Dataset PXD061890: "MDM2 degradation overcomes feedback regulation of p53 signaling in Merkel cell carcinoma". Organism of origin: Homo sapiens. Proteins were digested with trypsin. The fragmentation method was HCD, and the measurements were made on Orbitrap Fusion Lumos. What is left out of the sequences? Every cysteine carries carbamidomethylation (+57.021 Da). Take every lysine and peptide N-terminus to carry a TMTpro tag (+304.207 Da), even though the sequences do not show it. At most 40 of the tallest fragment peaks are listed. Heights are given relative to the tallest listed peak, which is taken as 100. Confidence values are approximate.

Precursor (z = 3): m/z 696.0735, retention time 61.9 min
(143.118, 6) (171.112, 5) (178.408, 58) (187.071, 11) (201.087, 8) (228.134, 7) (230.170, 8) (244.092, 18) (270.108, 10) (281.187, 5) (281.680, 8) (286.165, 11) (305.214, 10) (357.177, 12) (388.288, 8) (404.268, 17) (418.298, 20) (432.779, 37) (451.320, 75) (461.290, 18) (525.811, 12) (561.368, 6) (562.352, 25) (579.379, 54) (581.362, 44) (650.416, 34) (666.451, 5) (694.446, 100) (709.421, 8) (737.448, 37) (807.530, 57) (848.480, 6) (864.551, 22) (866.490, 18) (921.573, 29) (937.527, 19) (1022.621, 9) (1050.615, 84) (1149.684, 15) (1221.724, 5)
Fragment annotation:
451.320: y1
579.379: y2
650.416: y3
737.448: y4
866.490: y5
937.527: y6
418.298: b1
581.362: b2
694.446: b3
807.530: b4
864.551: b5
921.573: b6
1050.615: b7
1149.684: b8
561.368: y2-H2O
562.352: y2-NH3
281.680: y2-NH3++
848.480: y5-H2O
666.451: a3
1022.621: a7
143.118: internal LG-CO
171.112: internal LG
187.071: internal GE
201.087: internal AE
228.134: internal LGG
244.092: internal GGE
357.177: internal LGGE
305.214: intact tag
Match: LYILGGEVAESAQK
Match confidence: secure, 99%
PTMs: only the fixed ones | Formula: C82[13C]14H158N18[15N]4O28 | Backbone bonds with an ion: 13 of 13 | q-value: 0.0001 | Source protein: PAX-interacting protein 1 (PAXIP1, Q6ZW49) | Location: 886-899 | Residues the ladder does not order: none